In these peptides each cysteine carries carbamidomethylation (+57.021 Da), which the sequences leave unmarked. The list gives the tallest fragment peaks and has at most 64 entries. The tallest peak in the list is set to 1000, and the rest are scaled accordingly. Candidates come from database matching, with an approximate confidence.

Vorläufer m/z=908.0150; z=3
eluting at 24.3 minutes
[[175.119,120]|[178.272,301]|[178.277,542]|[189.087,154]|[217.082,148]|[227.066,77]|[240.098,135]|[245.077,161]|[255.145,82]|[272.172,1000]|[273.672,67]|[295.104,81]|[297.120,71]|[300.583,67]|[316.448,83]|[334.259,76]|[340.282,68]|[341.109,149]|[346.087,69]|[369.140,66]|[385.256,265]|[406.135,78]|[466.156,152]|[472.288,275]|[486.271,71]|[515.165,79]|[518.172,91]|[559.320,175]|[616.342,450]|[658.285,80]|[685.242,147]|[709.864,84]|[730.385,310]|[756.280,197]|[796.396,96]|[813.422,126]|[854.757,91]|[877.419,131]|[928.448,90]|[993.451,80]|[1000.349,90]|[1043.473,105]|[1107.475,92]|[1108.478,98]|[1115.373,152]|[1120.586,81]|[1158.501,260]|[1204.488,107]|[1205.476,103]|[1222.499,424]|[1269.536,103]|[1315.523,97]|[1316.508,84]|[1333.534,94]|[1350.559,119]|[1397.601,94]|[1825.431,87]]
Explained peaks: 175.12 is y1, 189.09 is a2, 217.08 is b2, 227.07 is int D[Dehydrated]E, 245.08 is int DE, 255.15 is y2-NH3, 272.17 is y2, 341.11 is int GD[Dehydrated]EG, 346.09 is int DDD, 385.26 is y3, 472.29 is y4, 559.32 is y5, 616.34 is y6, 685.24 is b7, 730.39 is y7, 756.28 is b8, 813.42 is y8-CH4SO, 877.42 is y8, 928.45 is y9-CH4SO, 1000.35 is b10, 1043.47 is y10-CH4SO, 1107.48 is y10, 1108.48 is y10 13C, 1115.37 is b11, 1158.50 is y11-CH4SO, 1204.49 is y11-H2O, 1205.48 is y11-NH3, 1222.50 is y11, 1333.53 is y12-NH3, 1350.56 is y12
Match: SEGD[Dehydrated]EGQADEDEQQDDDM[Oxidation]NGSSLPR, probability 0.20 or SEGDEGQAD[Dehydrated]EDEQQDDDM[Oxidation]NGSSLPR, probability 0.20 or SEGDE[Dehydrated]GQADEDEQQDDDM[Oxidation]NGSSLPR, probability 0.10 or SEGDEGQADE[Dehydrated]DEQQDDDM[Oxidation]NGSSLPR, probability 0.10
Same sequence; the site is what is uncertain.
Neutral mass: 2721.023 Da

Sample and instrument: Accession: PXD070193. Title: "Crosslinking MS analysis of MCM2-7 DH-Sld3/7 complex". Derived from Saccharomyces cerevisiae. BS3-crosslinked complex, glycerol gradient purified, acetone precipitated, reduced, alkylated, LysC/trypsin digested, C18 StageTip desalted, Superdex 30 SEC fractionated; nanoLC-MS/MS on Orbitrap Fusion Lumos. Experimental condition: run type: fraction series; material: purified MCM2-7 double hexamer-Sld3/Sld7 protein complex; treatment: BS3 crosslinking; dose: 5 mM BS3; extract: tryptic peptides, size exclusion enriched crosslinked peptides; fraction: SEC fraction 9. Digestion enzyme: trypsin. Analysis was carried out on Orbitrap Fusion Lumos.